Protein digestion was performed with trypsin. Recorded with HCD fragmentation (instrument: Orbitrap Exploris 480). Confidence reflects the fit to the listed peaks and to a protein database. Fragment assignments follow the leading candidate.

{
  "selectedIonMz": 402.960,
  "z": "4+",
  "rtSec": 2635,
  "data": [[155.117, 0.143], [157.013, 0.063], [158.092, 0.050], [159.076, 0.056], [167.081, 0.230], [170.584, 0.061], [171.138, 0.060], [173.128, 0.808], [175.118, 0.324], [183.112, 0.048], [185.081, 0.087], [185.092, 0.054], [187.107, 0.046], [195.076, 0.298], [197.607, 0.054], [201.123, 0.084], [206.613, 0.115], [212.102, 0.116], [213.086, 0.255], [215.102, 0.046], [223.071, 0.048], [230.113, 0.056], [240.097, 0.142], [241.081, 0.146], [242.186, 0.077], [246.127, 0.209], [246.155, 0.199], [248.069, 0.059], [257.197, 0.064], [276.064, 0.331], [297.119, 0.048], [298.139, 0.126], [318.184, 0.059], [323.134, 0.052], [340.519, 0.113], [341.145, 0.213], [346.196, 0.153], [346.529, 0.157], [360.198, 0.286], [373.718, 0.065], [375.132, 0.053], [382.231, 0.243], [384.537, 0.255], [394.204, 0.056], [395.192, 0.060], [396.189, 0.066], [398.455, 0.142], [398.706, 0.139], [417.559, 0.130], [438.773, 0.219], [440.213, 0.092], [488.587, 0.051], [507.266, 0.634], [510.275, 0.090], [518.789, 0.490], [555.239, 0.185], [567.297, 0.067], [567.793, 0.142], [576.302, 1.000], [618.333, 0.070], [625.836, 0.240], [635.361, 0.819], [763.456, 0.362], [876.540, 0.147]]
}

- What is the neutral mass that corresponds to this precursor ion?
  (m/z − 1.00728) × 4 = 1607.811 Da.

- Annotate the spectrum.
  y1-NH3	158.092
internal-TV-CO	173.128
y1	175.118
internal-TV-H2O	183.112
internal-VD-CO	187.107
internal-TV	201.123
internal-VD	215.102
a2	230.113
b2-H2O	240.097
b2-NH3	241.081
internal-LK	242.186
y2	246.155
internal-DC(cam)-CO	248.069
internal-KK	257.197
internal-DC(cam)	276.064
y5(2+)	318.184
b3-H2O	341.145
y8(3+)	346.196
y8(3+) isotope	346.529
y3	360.198
y6-NH3(2+)	373.718
internal-VDC(cam)	375.132
y6(2+)	382.231
y9(3+)	384.537
prec-H2O(4+)	398.455
prec-NH3(4+)	398.706
y10(3+)	417.559
y7(2+)	438.773
b4-H2O	440.213
y4	507.266
y8-NH3(2+)	510.275
y8(2+)	518.789
b5-H2O	555.239
y9-H2O(2+)	567.297
y9-NH3(2+)	567.793
y9(2+)	576.302
y5-NH3	618.333
y10(2+)	625.836
y5	635.361
y6	763.456
y7	876.540

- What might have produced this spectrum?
    QETVDC(cam)LKKFNAR, confident